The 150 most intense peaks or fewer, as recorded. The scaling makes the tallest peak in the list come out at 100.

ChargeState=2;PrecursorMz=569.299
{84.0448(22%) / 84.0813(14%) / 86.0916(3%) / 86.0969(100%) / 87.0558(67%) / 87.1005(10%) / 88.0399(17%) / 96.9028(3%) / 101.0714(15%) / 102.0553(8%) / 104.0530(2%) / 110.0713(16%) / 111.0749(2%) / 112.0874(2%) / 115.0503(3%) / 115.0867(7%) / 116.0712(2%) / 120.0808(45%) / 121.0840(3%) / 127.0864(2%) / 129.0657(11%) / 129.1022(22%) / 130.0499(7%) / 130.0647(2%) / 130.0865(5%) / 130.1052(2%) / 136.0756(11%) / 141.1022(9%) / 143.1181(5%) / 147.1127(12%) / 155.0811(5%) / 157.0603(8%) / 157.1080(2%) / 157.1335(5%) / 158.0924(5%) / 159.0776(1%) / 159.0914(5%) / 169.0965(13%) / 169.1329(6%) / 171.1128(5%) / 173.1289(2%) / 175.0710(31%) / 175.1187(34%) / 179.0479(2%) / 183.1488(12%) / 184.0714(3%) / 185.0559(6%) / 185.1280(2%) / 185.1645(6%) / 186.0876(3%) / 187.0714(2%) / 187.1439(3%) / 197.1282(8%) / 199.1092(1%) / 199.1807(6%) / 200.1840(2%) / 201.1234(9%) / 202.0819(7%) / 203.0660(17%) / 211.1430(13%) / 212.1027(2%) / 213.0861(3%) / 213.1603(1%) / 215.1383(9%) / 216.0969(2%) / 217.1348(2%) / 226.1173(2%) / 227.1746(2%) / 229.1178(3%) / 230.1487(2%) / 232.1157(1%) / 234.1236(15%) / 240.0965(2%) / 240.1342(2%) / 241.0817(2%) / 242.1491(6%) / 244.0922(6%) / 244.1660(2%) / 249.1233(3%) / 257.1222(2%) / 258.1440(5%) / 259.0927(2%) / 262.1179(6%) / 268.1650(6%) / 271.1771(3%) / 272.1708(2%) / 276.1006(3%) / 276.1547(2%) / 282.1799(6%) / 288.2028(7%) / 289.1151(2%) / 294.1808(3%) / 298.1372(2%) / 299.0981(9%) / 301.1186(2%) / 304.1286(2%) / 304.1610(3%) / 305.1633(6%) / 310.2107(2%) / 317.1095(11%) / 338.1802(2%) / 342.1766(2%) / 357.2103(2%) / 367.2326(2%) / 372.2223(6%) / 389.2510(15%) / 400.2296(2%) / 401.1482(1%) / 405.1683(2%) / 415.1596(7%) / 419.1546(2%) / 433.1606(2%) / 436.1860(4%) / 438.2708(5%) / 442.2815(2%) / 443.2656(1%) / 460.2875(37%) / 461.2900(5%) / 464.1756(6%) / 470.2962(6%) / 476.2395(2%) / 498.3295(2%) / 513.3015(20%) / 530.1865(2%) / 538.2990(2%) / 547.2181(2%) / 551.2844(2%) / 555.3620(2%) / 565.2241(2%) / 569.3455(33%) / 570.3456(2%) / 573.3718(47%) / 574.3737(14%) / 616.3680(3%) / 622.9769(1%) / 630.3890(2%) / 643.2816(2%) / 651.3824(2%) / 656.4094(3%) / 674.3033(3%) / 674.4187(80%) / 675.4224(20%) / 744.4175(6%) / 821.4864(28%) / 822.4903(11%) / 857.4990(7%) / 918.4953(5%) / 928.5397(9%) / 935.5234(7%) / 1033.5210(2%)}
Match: DSNFTLATIR
Match confidence: 99%
Other possibilities: none
Molecular formula: C49H80N14O17
Annotated peaks:
- 86.0969: immonium L/I
- 87.0558: immonium N
- 87.1005: immonium L/I 13C
- 88.0399: a1
- 112.0874: immonium R-NH3
- 120.0808: immonium F
- 121.0840: immonium F 13C
- 157.1080: y1-H2O
- 157.1335: int LA-CO
- 158.0924: y1-NH3
- 175.0710: a2
- 175.1187: y1
- 184.0714: int SN-H2O
- 185.0559: b2-H2O
- 185.1280: int LA
- 187.1439: int TL-CO
- 197.1282: int TL-H2O
- 202.0819: int SN
- 203.0660: b2
- 215.1383: int TL
- 234.1236: int NF-CO
- 249.1233: int FT
- 262.1179: int NF
- 271.1771: y2-NH3
- 288.2028: y2
- 289.1151: a3
- 299.0981: b3-H2O
- 317.1095: b3
- 372.2223: y3-NH3
- 389.2510: y3
- 442.2815: y4-H2O
- 443.2656: y4-NH3
- 460.2875: y4
- 461.2900: y4 13C
- 464.1756: b4
- 547.2181: b5-H2O
- 555.3620: y5-H2O
- 565.2241: b5
- 573.3718: y5
- 574.3737: y5 13C
- 656.4094: y6-H2O
- 674.4187: y6
- 675.4224: y6 13C
- 821.4864: y7
- 822.4903: y7 13C
- 918.4953: y8-NH3
- 935.5234: y8
Looks chimeric with: IPAIQQLVEK, 2+, precursor 569.85. Ions: y1 147.1127, b2 211.1430, y2 276.1547, b3 282.1799, y5 616.3680, b6 651.3824, y8 928.5397

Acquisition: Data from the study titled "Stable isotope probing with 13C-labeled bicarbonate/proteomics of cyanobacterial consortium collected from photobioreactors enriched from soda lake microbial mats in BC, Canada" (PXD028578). The sample: organism: cyanobacterial consortium (Candidatus Phormidium alkaliphilum with heterotrophic bacteria); material: cell pellet; treatment: 13C-bicarbonate (2% 13C); setting: stirred photobioreactor, 16:8 h light:dark. Digested with trypsin. MS/MS on Q Exactive, fragmentation by HCD.